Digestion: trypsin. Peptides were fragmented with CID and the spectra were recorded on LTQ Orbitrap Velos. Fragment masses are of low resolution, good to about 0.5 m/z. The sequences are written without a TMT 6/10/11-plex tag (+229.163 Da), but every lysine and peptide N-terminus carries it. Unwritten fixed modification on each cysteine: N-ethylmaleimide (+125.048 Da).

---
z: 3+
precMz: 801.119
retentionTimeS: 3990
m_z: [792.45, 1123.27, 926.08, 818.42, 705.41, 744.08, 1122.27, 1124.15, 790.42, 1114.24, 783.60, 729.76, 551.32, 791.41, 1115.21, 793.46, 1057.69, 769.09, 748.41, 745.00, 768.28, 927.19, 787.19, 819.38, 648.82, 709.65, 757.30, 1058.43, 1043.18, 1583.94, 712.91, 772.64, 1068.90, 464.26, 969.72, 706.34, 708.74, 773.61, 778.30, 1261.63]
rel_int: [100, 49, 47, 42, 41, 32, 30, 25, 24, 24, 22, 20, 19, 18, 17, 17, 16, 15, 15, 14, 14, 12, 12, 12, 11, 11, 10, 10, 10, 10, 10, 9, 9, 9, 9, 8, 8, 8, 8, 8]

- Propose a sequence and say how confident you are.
  SFSPGLPPQSCSLTLKR
P(correct): 99%

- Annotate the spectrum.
  - b2, 464.26
- b3, 551.32
- b5, 705.41
- b5 isotope, 706.34
- y10^2+, 744.08
- y11-H2O^2+, 783.60
- a6, 790.42
- y11^2+, 792.45
- b6, 818.42
- b6 isotope, 819.38
- y14^2+, 926.08
- y15^2+, 969.72
- y16^2+, 1043.18
- b16^2+, 1114.24
- y8, 1261.63
- y11, 1583.94

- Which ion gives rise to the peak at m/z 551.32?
  m/z 551.32: b3, the first 3 residues (SFS), charge 1+.